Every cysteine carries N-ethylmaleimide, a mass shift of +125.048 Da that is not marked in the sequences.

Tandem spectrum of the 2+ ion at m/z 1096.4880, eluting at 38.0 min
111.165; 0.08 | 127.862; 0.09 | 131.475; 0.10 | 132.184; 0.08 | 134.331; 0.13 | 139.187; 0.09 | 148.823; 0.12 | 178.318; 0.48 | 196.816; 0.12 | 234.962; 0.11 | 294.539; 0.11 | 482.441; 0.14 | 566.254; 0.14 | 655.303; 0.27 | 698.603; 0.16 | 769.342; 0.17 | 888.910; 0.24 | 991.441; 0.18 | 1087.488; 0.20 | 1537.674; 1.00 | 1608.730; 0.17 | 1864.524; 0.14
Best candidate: QSEAPAAPGGFTSGTGANAEDEK, 0.60
Measured neutral mass: 2190.961 Da
Identified fragments:
y10 991.441
y16 1537.674
y16++ 769.342
y17 1608.730
y19++ 888.910
b7 655.303
b6-H2O 566.254
precursor-H2O++ 1087.488

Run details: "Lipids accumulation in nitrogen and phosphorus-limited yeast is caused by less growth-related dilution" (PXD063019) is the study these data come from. The study covers Yarrowia lipolytica and Rhodotorula toruloides. Sample conditions: strain: IFO0880; material: cells; method: label-free data-dependent acquisition, Orbitrap Fusion Lumos. Peptides were generated by digestion with trypsin. Fragmentation = HCD.